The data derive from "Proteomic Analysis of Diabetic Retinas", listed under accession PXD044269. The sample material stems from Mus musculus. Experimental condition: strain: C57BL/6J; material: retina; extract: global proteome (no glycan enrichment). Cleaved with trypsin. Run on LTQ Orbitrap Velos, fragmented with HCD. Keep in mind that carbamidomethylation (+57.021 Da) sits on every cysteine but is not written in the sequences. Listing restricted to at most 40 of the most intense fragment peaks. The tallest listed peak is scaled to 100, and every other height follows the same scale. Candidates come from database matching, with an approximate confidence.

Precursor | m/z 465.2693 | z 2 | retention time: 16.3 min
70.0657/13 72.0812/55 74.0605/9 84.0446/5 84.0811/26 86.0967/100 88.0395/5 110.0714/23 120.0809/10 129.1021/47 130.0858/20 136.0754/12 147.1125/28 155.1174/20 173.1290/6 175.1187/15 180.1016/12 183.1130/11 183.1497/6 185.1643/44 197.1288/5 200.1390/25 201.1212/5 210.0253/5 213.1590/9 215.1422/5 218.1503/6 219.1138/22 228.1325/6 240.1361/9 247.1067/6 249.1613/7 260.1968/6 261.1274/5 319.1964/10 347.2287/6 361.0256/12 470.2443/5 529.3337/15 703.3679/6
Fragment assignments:
147.1125	y1 +K
260.1968	y2 +L
347.2287	y3 +S
240.1361	b2 +[Gln->pyro-Glu]-QK
129.1021	y1-H2O
130.0858	y1-NH3
84.0446	a1
74.0605	immonium T
84.0811	immonium K-NH3
86.0967	immonium L/I
Possible identities:
1. [Gln->pyro-Glu]-QKTLESLK: 0.99
Precursor mass error: +1.2 ppm | Explained intensity: 40% | Cleavages seen: 4 of 7 | Source protein: Hexokinase-2 (Hk2, O08528) | Species: Mus musculus | Neutral mass: 928.524 Da